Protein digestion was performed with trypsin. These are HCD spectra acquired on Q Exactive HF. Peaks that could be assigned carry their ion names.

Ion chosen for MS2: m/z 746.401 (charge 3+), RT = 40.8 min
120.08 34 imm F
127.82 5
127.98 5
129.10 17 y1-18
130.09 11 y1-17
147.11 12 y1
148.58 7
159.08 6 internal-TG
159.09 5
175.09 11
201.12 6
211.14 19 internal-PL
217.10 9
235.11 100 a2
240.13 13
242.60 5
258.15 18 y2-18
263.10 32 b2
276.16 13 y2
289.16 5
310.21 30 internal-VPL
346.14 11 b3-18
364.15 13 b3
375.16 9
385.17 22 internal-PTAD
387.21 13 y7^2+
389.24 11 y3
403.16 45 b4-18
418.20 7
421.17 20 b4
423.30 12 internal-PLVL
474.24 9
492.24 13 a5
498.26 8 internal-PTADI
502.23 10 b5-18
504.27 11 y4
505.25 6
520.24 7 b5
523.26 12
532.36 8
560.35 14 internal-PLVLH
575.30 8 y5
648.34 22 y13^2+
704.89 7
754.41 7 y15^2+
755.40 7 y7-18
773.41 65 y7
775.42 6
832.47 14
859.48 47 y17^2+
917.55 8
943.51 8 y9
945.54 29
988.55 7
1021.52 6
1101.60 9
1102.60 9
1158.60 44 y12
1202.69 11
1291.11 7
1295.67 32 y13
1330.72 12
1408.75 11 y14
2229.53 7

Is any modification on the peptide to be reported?
No, nothing to report.

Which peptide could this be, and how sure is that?
DFTGVPLVLHGGTGIPTADIEK - firm

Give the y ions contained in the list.
y1, y2, y3, y4, y5, y7, y9, y12, y13, y14, y15 and y17.

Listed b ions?
b2, b3, b4 and b5.

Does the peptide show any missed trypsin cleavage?
There are none.

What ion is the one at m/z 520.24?
At m/z 520.24 the ion is b5, which denotes the first 5 residues (DFTGV), charge 1+.